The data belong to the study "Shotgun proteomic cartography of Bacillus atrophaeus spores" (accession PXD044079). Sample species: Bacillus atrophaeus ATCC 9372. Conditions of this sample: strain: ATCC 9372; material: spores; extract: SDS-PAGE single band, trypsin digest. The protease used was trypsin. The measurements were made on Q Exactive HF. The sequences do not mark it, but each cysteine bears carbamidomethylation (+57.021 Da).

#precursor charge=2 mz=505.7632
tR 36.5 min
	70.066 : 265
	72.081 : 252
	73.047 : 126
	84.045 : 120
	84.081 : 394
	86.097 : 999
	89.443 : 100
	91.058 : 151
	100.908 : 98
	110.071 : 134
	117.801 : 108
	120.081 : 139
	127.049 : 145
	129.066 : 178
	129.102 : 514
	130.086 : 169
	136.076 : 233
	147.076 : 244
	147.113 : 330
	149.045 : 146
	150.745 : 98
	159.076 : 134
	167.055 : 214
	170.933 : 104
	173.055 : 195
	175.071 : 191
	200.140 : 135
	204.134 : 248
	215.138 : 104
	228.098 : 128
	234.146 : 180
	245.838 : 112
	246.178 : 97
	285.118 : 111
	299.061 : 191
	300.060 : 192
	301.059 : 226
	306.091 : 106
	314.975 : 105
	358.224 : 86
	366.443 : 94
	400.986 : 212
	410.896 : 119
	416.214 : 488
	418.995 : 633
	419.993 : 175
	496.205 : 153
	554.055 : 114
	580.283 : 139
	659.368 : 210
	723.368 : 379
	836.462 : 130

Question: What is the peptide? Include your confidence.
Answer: SSLTM(+15.99)QISK
Estimated probability: 99%
Also possible: n/a

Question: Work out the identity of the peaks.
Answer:
m/z 147.113: y1+
m/z 234.146: y2+
m/z 723.368: y6+
m/z 836.462: y7+
m/z 175.071: b2+
m/z 129.102: y1-H2O+
m/z 130.086: y1-NH3+
m/z 659.368: y6-CH4SO+
m/z 147.076: a2+
m/z 84.045: imm Q-NH3
m/z 84.081: imm K-NH3
m/z 86.097: imm L/I

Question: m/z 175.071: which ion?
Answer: The identity of the m/z 175.071 peak is b2+: the first 2 residues (SS), charge 1+.